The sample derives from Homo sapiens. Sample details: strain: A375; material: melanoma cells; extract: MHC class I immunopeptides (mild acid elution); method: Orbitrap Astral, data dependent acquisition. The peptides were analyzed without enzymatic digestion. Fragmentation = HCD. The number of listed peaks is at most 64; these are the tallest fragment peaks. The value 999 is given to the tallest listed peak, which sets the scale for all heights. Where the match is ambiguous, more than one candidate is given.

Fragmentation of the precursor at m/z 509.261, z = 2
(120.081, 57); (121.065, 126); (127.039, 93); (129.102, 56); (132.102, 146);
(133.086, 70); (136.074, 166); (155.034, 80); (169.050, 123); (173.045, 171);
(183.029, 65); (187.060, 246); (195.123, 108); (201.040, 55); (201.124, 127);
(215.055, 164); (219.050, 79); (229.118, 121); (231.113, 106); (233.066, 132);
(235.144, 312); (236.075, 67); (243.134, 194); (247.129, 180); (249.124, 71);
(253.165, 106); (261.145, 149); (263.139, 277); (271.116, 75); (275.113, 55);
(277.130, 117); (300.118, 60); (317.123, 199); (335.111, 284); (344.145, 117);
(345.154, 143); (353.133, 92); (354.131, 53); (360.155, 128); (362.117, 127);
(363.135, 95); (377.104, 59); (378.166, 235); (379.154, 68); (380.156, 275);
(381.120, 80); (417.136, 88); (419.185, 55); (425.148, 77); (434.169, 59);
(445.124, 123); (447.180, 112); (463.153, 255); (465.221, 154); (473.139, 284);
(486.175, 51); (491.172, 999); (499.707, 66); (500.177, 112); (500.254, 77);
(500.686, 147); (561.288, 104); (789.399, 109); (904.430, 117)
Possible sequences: {"LDDLGKDEL": "90%"}
Modifications: none | Chemical formula: C43H72N10O18 | Calculated monoisotopic mass: 1016.5026 Da | Explained intensity: 14% | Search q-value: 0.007 | Taxon: Homo sapiens | Residues the ladder does not order: G5-D7
Interpreted peaks: y1 at 132.102; a2 at 201.124; b2 at 229.118; y2-H2O at 243.134; y2 at 261.145; b3 at 344.145; p-H2O++ at 500.254; y5 at 561.288; y7 at 789.399; y8 at 904.430